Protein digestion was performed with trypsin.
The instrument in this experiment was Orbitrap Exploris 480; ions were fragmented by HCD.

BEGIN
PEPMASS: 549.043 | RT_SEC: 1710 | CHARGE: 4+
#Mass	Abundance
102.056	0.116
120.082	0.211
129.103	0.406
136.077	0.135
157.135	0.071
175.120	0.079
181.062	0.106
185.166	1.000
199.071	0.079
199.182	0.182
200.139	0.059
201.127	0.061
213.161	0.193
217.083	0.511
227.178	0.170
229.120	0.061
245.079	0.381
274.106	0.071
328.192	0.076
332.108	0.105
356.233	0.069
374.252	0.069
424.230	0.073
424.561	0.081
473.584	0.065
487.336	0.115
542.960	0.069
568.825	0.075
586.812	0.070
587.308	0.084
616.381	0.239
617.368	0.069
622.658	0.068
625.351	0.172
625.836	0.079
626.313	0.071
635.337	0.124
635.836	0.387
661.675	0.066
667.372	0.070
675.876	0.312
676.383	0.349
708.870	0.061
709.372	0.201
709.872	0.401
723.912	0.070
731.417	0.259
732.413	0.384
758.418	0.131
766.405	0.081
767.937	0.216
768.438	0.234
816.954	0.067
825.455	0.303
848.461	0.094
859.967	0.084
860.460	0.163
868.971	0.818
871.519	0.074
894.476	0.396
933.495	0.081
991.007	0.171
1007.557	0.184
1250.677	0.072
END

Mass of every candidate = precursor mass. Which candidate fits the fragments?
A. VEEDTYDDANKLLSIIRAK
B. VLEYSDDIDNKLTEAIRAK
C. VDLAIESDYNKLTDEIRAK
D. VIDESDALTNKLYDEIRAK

Answer: D

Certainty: near certain
Assignments: 102.06 -> imm(E) | 129.10 -> y1-H2O | 136.08 -> imm(Y) | 185.17 -> a2 | 199.07 -> int. ES-H2O | 200.14 -> y2-H2O | 201.13 -> y2-NH3 | 213.16 -> b2 | 217.08 -> int. ES | 229.12 -> int. ID | 245.08 -> int. DE | 274.11 -> int. SDA | 328.19 -> b3 | 332.11 -> int. DES | 356.23 -> int. NKL | 374.25 -> y3 | 487.34 -> y4 | 616.38 -> y5 | 622.66 -> y16^3+ | 625.35 -> y10^2+ | 667.37 -> y11-NH3^2+ | 675.88 -> y11^2+ | 676.38 -> y11^2+ 13C | 723.91 -> y12-NH3^2+ | 731.42 -> y6 | 732.41 -> y12^2+ | 767.94 -> y13^2+ | 768.44 -> y13^2+ 13C | 816.95 -> y14-NH3^2+ | 825.46 -> y14^2+ | 859.97 -> y15-H2O^2+ | 860.46 -> y15-NH3^2+ | 868.97 -> y15^2+ | 894.48 -> y7 | 933.50 -> y16^2+ | 991.01 -> y17^2+ | 1007.56 -> y8